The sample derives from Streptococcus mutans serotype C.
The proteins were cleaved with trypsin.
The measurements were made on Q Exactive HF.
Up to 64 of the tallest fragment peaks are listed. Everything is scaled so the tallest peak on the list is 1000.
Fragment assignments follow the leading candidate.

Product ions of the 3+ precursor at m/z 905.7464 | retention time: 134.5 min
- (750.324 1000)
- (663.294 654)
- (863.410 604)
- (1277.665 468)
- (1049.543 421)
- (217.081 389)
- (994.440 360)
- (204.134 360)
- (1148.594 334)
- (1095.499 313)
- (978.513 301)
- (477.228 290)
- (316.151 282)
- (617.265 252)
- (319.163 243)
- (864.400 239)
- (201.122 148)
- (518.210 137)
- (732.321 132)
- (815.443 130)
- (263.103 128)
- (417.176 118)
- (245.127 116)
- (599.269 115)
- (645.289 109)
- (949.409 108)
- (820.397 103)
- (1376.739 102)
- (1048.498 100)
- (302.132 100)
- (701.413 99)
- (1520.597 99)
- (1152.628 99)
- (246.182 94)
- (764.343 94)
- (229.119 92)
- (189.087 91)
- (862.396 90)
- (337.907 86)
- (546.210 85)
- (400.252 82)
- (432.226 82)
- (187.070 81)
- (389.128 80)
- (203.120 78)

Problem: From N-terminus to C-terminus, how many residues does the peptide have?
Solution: Residue count: 27.

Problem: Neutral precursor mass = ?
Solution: In daltons, 2714.217, from (m/z − 1.00728) × 3.

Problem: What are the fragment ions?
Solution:
y2+ +GK: 204.134
y3+ +N[+0.9840]: 319.163
y5+ +SA: 477.228
y7+ +GE: 663.294
y8+ +S: 750.324
y9+ +L: 863.410
y10+ +M: 994.440
y11+ +T: 1095.499
b2+ +SE: 217.081
b3+ +V: 316.151
b5+ +SD: 518.210
b7+ +VF: 764.343
b9+ +NA: 949.409
b10+ +V: 1048.498
y3-NH3+: 302.132
y7-H2O+: 645.289
y8-H2O+: 732.321
b6-H2O+: 599.269
a2+: 189.087
int DA: 187.070
int LS: 201.122
int EV: 229.119
int DGTD: 389.128
int VFNA: 432.226

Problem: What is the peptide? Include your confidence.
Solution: SEVSDVFNAVIDGTDATMLSGESAN[+0.9840]GK (99%)